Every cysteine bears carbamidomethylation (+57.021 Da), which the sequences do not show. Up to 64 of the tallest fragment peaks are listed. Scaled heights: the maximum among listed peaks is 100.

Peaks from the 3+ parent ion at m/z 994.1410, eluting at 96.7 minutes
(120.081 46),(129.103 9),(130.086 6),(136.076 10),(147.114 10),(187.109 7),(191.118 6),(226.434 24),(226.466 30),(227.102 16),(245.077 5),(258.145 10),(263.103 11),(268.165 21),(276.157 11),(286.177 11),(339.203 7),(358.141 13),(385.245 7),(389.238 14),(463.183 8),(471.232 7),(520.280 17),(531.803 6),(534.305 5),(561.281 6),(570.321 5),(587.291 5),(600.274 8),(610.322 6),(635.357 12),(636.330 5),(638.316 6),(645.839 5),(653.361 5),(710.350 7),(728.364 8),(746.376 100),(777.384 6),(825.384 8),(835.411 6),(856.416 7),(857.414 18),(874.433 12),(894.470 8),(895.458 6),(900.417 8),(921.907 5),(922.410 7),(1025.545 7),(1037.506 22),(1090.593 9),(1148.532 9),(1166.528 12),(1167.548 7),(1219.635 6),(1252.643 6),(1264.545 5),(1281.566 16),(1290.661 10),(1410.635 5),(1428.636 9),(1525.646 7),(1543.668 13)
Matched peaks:
y1 147.114
y2 276.157
y3 389.238
y4 520.280
y6 746.376
y7 874.433
y8 1037.506
y9 1166.528
y10 1281.566
y11 1428.636
y12 1543.668
b2 187.109
b3 286.177
b4 385.245
b6 570.321
b7 653.361
b10 894.470
b12 1090.593
b13 1219.635
b14 1290.661
y1-H2O 129.103
y1-NH3 130.086
y2-H2O 258.145
y6-H2O 728.364
y7-H2O 856.416
y7-NH3 857.414
y9-H2O 1148.532
y10-NH3 1264.545
y11-H2O 1410.635
y12-H2O 1525.646
b3-H2O 268.165
b7-H2O 635.357
b7-NH3 636.330
internal PE 227.102
internal DE 245.077
internal FD 263.103
internal PEM 358.141
internal EAFD 463.183
internal PEMLE 600.274
imm(F) 120.081
imm(Y) 136.076
Shortlist:
1. VSVVANT(-h2o)PSGPVEAFDFDEYQPEMLEK, fairly high, 85%
2. another sequence or form, very low, 15%
Modified residues: dehydration on T7; Molecular formula: C134H198N30O45S; Calculated mass: 2979.3848 Da; Mass error: +5.5 ppm; Matched intensity: 74%; From protein: Collagen alpha-3(VI) chain (COL6A3, P12111); Protein positions: 1887-1913; Taxon: Homo sapiens; Measured neutral mass: 2979.401 Da; Stretches of unproven order: V1-S2, A5-N6, P8-G10, P11-V12, P22-E23

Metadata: The sample material stems from Homo sapiens. The sample: material: decellularized placental extracellular matrix. The peptides come from proteins digested with trypsin. Tandem mass spectra were obtained on Orbitrap Exploris 480.